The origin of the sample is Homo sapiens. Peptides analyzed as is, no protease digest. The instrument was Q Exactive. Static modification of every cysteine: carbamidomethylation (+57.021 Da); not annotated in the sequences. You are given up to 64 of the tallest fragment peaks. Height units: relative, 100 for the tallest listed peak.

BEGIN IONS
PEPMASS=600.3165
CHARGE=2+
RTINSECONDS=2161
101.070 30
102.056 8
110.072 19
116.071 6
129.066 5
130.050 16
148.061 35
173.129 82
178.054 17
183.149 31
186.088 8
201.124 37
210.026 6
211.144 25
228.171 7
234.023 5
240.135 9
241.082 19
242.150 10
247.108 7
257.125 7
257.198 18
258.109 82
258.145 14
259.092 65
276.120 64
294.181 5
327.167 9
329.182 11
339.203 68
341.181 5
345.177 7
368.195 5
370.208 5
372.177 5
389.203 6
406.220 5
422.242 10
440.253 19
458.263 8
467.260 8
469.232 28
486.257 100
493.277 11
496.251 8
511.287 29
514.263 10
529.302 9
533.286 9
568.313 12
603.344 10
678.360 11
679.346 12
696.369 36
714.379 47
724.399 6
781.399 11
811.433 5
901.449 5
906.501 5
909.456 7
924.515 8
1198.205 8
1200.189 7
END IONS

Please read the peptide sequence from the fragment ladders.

The precursor's neutral mass is 1198.618 Da, given m/z 600.3165 and charge 2+.

y series, C-terminal end first, starting from the mass of water plus a proton (19.018):
y1 148.061: +129.043 = E
y2 276.120: +128.059 = Q
y3 389.203: +113.083 = L/I
y4 486.257: +97.054 = P
Remainder from the last y ion to MH+: 713.37 = a gap, not read here

Take a proton (1.007) as the start and read the b series from the N-terminus:
b2 201.124: +200.117 = tentatively L/I + S, or T + V, order unknown
b3 258.145: +57.021 = G
b4 345.177: +87.032 = S
b5 458.263: +113.086 = L/I
b6 529.302: +71.039 = A
b8 714.379: +185.077 = tentatively A + N, or G + Q, order unknown
b9 811.433: +97.054 = P
b10 924.515: +113.082 = L/I
From the final b ion to the full peptide (MH+, water subtracted): 257.10 = tentatively A + W, or C(+57.02) + P, or E + Q, order unknown

Sequence with mass gaps: (200.117 Da)GSLA(185.077 Da)PLQE. L = Leu or Ile.

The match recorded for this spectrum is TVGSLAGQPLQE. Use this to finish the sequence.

TV accounts for the 200.117 gap (calc. 200.116).
GQ accounts for the 185.077 gap (calc. 185.080).
The peptide's calculated mass is 1198.619 Da.

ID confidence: 99%
Identified fragments: 486.257: y4+; 258.109: y2-H2O+; 173.129: a2+; 339.203: internal QPL; 259.092: y2-NH3+; 276.120: y2+; 714.379: b8+; 201.124: b2+; 696.369: b8-H2O+; 148.061: y1+; 183.149: internal PL-CO; 101.070: immonium Q; 511.287: b6-H2O+; 469.232: y4-NH3+; 211.144: internal PL; 440.253: b5-H2O+; 130.050: y1-H2O+; 258.145: b3+; 568.313: b7-H2O+; 329.182: internal GSLA; 242.150: internal LQ; 327.167: b4-H2O+; 240.135: b3-H2O+; 529.302: b6+; 458.263: b5+; 102.056: immonium E; 186.088: internal GQ; 924.515: b10+; 467.260: internal QPLQ; 257.125: internal AGQ; 345.177: b4+; 389.203: y3+; 129.066: internal AG; 811.433: b9+; 906.501: b10-H2O+; 372.177: y3-NH3+; 370.208: internal LAGQ